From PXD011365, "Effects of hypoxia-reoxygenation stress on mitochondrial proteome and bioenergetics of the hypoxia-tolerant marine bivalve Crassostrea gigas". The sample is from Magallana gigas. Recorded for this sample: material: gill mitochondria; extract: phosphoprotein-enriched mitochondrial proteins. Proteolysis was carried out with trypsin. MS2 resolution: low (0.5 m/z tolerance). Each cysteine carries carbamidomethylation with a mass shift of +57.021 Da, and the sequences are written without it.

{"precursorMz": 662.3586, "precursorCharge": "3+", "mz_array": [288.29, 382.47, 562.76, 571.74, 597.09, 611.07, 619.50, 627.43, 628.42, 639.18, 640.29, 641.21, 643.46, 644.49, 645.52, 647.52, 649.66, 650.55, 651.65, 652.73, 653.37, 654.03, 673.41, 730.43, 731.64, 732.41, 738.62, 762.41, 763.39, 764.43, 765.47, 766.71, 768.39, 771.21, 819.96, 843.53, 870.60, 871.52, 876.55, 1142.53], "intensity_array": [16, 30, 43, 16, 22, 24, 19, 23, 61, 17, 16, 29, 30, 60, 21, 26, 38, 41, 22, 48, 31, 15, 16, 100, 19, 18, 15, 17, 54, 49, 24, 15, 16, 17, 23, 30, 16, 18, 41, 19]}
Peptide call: ITSNDIGLGISALGYYLSK 90%
Modified residues: none
Monoisotopic mass: 1984.0517 Da
Error: +1.1 ppm
Bond coverage: 8 of 18
Annotated peaks:
- 730.43: y6
- 628.42: b13++
- 644.49: b6
- 562.76: b12-H2O++
- 876.55: b17++
- 843.53: y7
- 819.96: b16++
- 627.43: b6-NH3
- 645.52: b6 M+1
- 619.50: b13-H2O++
- 1142.53: b12
- 871.52: b9
- 673.41: y5
- 571.74: b12++
- 738.62: b15++